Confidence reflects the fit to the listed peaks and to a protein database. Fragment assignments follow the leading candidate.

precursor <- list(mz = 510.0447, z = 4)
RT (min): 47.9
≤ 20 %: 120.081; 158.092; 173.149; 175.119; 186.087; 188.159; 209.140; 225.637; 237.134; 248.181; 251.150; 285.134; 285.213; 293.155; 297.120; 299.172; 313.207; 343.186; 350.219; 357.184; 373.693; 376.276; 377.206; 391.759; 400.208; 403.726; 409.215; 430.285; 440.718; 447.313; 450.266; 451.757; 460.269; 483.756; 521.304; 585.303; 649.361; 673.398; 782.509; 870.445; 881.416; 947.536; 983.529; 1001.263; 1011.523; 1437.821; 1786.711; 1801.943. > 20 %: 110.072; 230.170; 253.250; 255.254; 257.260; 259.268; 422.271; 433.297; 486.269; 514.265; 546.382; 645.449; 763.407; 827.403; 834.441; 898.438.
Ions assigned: 110.072 Imm-H | 158.092 int NA-CO | 186.087 int NA | 209.140 int HV-CO | 230.170 tag ion | 237.134 int HV | 251.150 int LH | 293.155 b3++ | 299.172 int NAI | 350.219 int LHV | 357.184 b4++ | 376.276 y1+ | 377.206 b1+ | 391.759 y5++ | 433.297 y2+ | 440.718 b6-H2O++ | 450.266 b2-CH4SO+ | 486.269 a2+ | 514.265 b2+ | 521.304 b3-CH4SO+ | 546.382 y3+ | 585.303 b3+ | 645.449 y4+ | 649.361 b4-CH4SO+ | 763.407 b5-CH4SO+ | 782.509 y5+ | 827.403 b5+ | 834.441 b6-CH4SO+ | 870.445 a6+ | 881.416 b6-NH3+ | 898.438 b6+ | 983.529 a7+ | 1011.523 b7+
Sequence: [TMT6plex]-M[Oxidation]HAQNAIMLHVLGK[TMT6plex] - 99%
Modifications: a TMT 6/10/11-plex tag on the N-terminus, oxidation on M1 and a TMT 6/10/11-plex tag on K14
Molecular formula: C84[13C]8H155N23[15N]2O22S2
Precursor error: +3.3 ppm
Intensity explained: 69%
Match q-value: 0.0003
Protein match: Ornithine carbamoyltransferase, chloroplastic (ARGF, Q43814)
Residues: 362-375
Taxon: Pisum sativum
Observed mass: 2036.150 Da
Order taken from the database: M8-L9

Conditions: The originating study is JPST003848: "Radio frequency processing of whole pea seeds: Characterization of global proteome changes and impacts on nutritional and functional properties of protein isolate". The sample derives from Lathyrus oleraceus subsp. oleraceus. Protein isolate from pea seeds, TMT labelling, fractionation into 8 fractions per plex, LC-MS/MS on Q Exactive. Conditions of this sample: material: seed protein isolate. Digestion protease: trypsin. Instrument of acquisition: Q Exactive.